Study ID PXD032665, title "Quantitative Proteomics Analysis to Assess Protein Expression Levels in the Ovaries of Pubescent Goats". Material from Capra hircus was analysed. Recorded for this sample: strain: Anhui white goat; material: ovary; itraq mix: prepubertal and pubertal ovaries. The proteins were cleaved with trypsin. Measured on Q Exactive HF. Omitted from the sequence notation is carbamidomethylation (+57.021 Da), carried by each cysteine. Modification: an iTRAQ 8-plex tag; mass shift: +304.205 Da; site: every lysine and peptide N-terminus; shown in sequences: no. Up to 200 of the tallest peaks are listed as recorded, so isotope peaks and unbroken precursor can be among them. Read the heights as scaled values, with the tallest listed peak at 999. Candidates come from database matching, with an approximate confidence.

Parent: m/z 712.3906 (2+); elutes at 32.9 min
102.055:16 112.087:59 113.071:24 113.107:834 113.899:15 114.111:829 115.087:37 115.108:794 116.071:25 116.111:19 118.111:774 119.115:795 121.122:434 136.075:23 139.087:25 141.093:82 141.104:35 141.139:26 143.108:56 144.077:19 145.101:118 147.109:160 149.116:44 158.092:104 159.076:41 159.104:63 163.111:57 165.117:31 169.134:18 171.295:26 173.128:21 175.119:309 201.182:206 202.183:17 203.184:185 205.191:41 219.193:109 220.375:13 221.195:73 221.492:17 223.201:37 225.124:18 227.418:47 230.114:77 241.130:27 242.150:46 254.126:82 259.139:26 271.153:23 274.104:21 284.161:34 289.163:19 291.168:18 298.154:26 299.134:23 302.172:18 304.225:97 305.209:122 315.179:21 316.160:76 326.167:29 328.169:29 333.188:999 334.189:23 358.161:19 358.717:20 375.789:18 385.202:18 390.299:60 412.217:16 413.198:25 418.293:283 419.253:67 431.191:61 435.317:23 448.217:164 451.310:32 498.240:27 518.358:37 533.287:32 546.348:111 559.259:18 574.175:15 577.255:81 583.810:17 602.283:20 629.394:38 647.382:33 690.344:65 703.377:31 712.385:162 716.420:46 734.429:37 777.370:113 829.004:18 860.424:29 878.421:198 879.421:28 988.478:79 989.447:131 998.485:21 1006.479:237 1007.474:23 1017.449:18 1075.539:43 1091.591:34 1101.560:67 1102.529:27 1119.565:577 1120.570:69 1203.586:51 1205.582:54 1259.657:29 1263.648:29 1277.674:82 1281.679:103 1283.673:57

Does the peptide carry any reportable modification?
Yes - deamidation on N7.

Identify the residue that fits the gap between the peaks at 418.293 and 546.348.
The gap amounts to 128.055; the matching residue is glutamine (Q) at residue mass 128.059.

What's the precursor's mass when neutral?
Result 1422.767 Da; calc: (m/z − 1.00728) × 2.

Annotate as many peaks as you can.
333.188 y3, 113.107 tag reporter, 114.111 tag reporter, 119.115 tag reporter, 115.108 tag reporter, 118.111 tag reporter, 121.122 tag reporter, 175.119 y1, 418.293 b1, 1006.479 y9, 878.421 y8, 448.217 y4, 712.385 prec++, 989.447 y9-NH3, 777.370 y7, 546.348 b2, 158.092 y1-NH3, 577.255 y5, 988.478 y9-H2O, 230.114 internal QT, 316.160 y3-NH3, 690.344 y6, 431.191 y4-NH3, 390.299 a1, 112.087 immonium R-NH3, 716.420 b4-H2O, 159.076 internal GT, 629.394 b3-H2O, 734.429 b4, 518.358 a2, 284.161 internal TSL-H2O, 1091.591 b7, 703.377 prec-H2O++, 860.424 y8-H2O, 879.421 y8 isotope, 259.139 y2-NH3, 1007.474 y9 isotope, 334.189 y3 isotope, 274.104 internal N[Deamidated]GT, 315.179 y3-H2O, 358.161 internal LEN[Deamidated], 116.111 tag reporter, 302.172 internal TSL, 102.055 immonium E

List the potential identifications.
1) LQTSLEN[Deamidated]GTR | very strong

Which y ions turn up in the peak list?
y1, y3, y4, y5, y6, y7, y8 and y9.